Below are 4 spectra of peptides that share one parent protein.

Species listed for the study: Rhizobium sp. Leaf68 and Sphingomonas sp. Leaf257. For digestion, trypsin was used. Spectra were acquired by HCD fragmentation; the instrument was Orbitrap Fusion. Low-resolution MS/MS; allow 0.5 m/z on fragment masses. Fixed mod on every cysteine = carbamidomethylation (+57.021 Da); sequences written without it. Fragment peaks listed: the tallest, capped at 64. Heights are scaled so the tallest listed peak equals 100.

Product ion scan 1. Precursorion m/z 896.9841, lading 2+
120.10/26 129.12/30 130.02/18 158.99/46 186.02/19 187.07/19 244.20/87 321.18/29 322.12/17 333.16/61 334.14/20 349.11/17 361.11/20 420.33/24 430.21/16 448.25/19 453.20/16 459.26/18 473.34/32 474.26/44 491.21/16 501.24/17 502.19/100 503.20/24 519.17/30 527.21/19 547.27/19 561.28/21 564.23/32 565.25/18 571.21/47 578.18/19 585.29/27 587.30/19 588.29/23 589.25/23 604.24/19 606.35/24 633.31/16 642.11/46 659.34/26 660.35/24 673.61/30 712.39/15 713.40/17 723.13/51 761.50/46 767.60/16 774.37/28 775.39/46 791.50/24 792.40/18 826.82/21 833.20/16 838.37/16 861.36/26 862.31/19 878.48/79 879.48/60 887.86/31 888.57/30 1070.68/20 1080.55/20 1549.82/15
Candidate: GSGFVFKDEIKGGNIPK (secure, 99%)
Marked peaks:
244.20: y2
723.13: y13 2+ or b7
775.39: b15 2+
887.86: p-H2O 2+
673.61: y12 2+
129.12: y1-H2O
321.18: a4
585.29: y6
120.10: immonium F
1070.68: y10
1080.55: b10
448.25: b5
349.11: b4
713.40: y7
633.31: b12 2+
453.20: y4-H2O
430.21: b5-H2O
838.37: b8
1549.82: b15

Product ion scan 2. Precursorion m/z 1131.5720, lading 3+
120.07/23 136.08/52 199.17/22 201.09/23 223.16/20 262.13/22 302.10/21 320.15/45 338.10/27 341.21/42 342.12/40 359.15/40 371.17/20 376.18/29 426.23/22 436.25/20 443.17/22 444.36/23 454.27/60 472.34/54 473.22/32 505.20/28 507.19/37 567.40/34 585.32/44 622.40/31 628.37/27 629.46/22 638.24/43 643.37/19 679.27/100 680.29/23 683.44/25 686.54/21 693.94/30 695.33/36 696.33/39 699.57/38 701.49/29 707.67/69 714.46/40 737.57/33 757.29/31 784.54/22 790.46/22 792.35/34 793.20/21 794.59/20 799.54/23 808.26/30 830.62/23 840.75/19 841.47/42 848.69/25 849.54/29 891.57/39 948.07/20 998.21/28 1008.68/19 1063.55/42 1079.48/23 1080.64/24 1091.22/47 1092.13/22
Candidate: SGITLLEPVM(ox)KVEVVTPEDYLGDVIGDMNSR (secure, 99%)
Marked peaks:
679.27: y6
707.67: b13 2+
454.27: b5-H2O
472.34: b5
136.08: immonium Y
585.32: b6
341.21: b4-H2O
1063.55: y10
714.46: b7
359.15: b4
891.57: y8 or y16 2+
507.19: y4
567.40: b6-H2O
792.35: y7
622.40: y5
376.18: y3
444.36: a5
680.29: y6 iso1
262.13: y2
793.20: y7 iso1
840.75: y15 2+

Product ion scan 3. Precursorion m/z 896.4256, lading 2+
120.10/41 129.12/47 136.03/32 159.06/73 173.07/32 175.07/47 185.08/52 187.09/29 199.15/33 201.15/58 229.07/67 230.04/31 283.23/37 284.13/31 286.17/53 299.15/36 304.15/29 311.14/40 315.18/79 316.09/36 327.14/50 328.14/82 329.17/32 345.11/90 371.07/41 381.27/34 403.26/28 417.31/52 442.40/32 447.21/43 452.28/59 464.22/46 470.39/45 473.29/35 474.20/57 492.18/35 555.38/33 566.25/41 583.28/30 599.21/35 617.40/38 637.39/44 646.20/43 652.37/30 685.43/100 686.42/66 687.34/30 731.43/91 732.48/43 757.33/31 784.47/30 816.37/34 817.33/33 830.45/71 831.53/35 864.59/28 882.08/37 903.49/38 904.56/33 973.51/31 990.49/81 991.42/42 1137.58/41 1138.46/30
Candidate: TGADFYFCVNSIIER (secure, 99%)
Marked peaks:
731.43: y6
345.11: b4
990.49: y8
159.06: b2
830.45: y7
474.20: b5-H2O
417.31: y3
327.14: b4-H2O
175.07: y1
732.48: y6 iso1
991.42: y8 iso1
1137.58: y9
120.10: immonium F
617.40: y5
492.18: b5
831.53: y7 iso1
136.03: immonium Y
1138.46: y9 iso1
784.47: b7-H2O
304.15: y2

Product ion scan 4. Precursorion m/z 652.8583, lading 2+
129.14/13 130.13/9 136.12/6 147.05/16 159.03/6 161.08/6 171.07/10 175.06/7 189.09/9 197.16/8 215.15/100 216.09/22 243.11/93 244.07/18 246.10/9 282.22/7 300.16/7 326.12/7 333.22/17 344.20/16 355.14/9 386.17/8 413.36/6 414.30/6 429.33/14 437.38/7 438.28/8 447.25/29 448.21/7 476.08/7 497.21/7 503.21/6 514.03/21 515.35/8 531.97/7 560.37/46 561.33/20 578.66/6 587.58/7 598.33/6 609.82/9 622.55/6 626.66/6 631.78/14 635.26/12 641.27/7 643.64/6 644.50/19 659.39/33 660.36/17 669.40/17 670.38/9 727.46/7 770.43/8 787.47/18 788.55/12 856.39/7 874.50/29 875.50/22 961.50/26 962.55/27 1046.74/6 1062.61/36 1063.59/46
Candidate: LETSSQVLNSVK (secure, 99%)
Marked peaks:
215.15: a2
243.11: b2
560.37: y5
1062.61: y10
659.39: y6
447.25: y4
874.50: y8
961.50: y9
561.33: y5 iso1
787.47: y7
660.36: y6 iso1
333.22: y3
344.20: b3
147.05: y1
129.14: y1-H2O
788.55: y7 iso1
246.10: y2
770.43: y7-NH3
326.12: b3-H2O
531.97: y10 2+
727.46: b7-H2O
448.21: y4 iso1
856.39: y8-H2O

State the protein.
Elongation factor G (fusA, A0A147J999, Sphingomonas sanguinis).

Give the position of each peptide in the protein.
TGADFYFCVNSIIER (140-154), LETSSQVLNSVK (335-346), GSGFVFKDEIKGGNIPK (519-535), SGITLLEPVMKVEVVTPEDYLGDVIGDMNSR (596-626).

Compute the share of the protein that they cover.
Of 691 residues, they cover 75 (11%).